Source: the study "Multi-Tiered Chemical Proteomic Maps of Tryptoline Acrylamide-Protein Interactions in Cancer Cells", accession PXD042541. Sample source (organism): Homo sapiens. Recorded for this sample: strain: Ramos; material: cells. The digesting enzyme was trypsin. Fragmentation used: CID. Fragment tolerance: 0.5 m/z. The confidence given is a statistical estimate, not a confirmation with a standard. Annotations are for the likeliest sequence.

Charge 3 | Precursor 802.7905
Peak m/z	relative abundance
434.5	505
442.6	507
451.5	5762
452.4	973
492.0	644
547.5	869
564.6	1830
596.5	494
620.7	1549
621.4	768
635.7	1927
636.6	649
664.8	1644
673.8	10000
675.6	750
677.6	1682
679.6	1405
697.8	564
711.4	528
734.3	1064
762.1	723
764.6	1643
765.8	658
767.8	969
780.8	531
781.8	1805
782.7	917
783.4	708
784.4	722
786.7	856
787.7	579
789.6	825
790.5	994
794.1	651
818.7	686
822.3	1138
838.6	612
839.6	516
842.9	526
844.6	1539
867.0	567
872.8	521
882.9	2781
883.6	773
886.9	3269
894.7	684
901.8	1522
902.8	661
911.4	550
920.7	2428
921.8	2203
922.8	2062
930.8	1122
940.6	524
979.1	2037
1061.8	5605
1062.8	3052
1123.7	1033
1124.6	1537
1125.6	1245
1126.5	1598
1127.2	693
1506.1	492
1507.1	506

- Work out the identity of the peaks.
  y1	451.5
y1 isotope	452.4
b2	547.5
y2	564.6
y3	635.7
y3 isotope	636.6
y9^2+	673.8
a4	677.6
y4	764.6
y4 isotope	765.8
b5	818.7
b12^2+	822.3
b13^2+	886.9
y5	901.8
y5 isotope	902.8
y14^2+	930.8
b7	1061.8
b7 isotope	1062.8
b11	1506.1
b11 isotope	1507.1

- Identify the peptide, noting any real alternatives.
    (tmtpro)-EITGIQDPSFLHEALK(tmtpro) | 99%

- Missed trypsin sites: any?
  It has none.